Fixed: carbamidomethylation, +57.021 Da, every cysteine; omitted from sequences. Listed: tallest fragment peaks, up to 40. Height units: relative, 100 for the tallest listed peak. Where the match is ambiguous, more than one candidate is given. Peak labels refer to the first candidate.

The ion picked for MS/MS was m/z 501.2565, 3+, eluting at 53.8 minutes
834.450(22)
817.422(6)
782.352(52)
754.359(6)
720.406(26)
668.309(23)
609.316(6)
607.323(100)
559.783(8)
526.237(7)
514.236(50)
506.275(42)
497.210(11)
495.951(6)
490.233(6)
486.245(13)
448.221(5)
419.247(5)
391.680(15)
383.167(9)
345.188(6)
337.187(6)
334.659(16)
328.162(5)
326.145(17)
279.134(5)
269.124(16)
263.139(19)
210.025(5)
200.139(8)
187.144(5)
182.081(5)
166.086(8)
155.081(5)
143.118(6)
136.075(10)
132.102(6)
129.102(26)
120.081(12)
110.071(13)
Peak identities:
- y2+ +LM, 263.139
- y3+ +R, 419.247
- y4+ +S, 506.275
- y5+ +T, 607.323
- y6+ +I, 720.406
- y7+ +N, 834.450
- b5+, 514.236
- b7+ +PG, 668.309
- b7++, 334.659
- b8+ +N, 782.352
- b8++, 391.680
- b9++ +I, 448.221
- y7-NH3+, 817.422
- b3-NH3+, 326.145
- b4-NH3+, 383.167
- b5-NH3+, 497.210
- b10-NH3++, 490.233
- a8+, 754.359
- int. PG, 155.081
- int. GNP, 269.124
- int. TSR, 345.188
Assignment: ADRGNPGNITSRLM (confidence 99%)
Mods: none; Calculated monoisotopic mass: 1500.7467 Da; Precursor error: +0.6 ppm; Share of listed intensity explained: 74%; Bond coverage: 7 of 13; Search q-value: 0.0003; Species: Homo sapiens; Cleavage: one end was not made by the enzyme; Residues the ladder does not order: A1-N5, P6-G7, L13-M14

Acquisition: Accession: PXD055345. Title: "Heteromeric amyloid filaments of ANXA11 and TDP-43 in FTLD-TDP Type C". Taxonomy: Homo sapiens. Recorded for this sample: material: prefrontal cortex, sarkosyl-insoluble filament extract; clinical group: FTLD-TDP type C; extract: sarkosyl-insoluble, chymotrypsin digest; fraction: 3. Protease for the digest: chymotrypsin. Which instrument and fragmentation? Q Exactive Plus and HCD.